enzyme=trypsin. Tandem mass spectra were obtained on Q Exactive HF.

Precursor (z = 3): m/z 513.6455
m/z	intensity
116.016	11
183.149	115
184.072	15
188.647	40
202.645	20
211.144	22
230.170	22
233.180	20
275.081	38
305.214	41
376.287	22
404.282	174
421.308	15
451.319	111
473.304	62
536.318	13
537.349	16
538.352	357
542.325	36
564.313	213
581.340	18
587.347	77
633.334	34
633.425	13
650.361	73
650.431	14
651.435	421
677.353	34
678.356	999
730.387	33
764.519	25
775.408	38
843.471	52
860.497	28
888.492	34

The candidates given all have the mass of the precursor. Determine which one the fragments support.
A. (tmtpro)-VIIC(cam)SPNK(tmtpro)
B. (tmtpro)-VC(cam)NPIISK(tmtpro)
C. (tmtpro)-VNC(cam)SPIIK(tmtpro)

B, which is (tmtpro)-VC(cam)NPIISK(tmtpro). In terms of matched b and y ions, the counts are 2 for A, 9 for B and 3 for C.

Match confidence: firm, 99%
Identified fragments: 183.149 [internal-PI-CO], 211.144 [internal-PI], 275.081 [internal-C(cam)N], 305.214 [cleaved tag], 376.287 [a1], 404.282 [b1], 451.319 [y1], 536.318 [a2], 538.352 [y2], 564.313 [b2], 633.425 [y3-H2O], 650.361 [a3], 651.435 [y3], 678.356 [b3], 764.519 [y4], 775.408 [b4], 860.497 [a5], 888.492 [b5]